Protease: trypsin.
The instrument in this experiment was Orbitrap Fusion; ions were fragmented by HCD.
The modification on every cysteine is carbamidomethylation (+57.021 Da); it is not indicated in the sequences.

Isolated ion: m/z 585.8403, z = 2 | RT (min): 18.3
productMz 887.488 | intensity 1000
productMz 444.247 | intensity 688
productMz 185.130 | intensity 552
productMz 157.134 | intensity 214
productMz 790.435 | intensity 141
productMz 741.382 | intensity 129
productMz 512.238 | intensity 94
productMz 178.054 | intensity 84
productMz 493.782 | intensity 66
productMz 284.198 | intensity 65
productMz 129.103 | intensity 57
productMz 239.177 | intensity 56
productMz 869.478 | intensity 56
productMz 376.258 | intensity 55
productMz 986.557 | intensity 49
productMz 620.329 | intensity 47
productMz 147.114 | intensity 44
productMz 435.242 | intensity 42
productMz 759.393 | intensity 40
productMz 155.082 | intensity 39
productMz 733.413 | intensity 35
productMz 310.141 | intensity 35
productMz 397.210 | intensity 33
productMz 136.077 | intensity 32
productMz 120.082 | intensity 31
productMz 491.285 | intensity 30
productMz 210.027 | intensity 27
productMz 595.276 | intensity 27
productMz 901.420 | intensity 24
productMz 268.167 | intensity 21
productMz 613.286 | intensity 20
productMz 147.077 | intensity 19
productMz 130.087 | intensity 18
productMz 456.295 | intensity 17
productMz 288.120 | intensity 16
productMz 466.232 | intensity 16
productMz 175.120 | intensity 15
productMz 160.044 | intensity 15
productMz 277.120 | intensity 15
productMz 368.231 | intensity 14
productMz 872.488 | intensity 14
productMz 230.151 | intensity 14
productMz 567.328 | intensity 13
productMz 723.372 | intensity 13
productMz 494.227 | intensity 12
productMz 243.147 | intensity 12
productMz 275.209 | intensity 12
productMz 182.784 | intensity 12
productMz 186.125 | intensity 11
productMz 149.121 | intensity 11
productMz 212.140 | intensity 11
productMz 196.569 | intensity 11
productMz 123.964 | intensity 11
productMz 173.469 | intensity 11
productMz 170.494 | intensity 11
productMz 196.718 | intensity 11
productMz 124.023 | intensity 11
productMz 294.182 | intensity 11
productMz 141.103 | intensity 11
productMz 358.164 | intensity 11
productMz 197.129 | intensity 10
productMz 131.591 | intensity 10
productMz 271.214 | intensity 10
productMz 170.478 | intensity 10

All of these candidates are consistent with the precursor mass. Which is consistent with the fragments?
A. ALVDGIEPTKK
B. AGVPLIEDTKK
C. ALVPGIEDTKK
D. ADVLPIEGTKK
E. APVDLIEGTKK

Selected: C, ALVPGIEDTKK.

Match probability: 0.99
What each peak is:
y1	147.114
y2	275.209
y3	376.258
y4	491.285
y5	620.329
y6	733.413
y7	790.435
y8	887.488
y8++	444.247
y9	986.557
y9++	493.782
b2	185.130
b3	284.198
y1-H2O	129.103
y1-NH3	130.087
y8-H2O	869.478
y8-H2O++	435.242
a2	157.134
internal PG	155.082
internal VP	197.129
internal TK-H2O	212.140
internal TK	230.151
internal PGI	268.167
internal IED	358.164
internal PGIE	397.210
internal PGIED	512.238
internal PGIEDT	613.286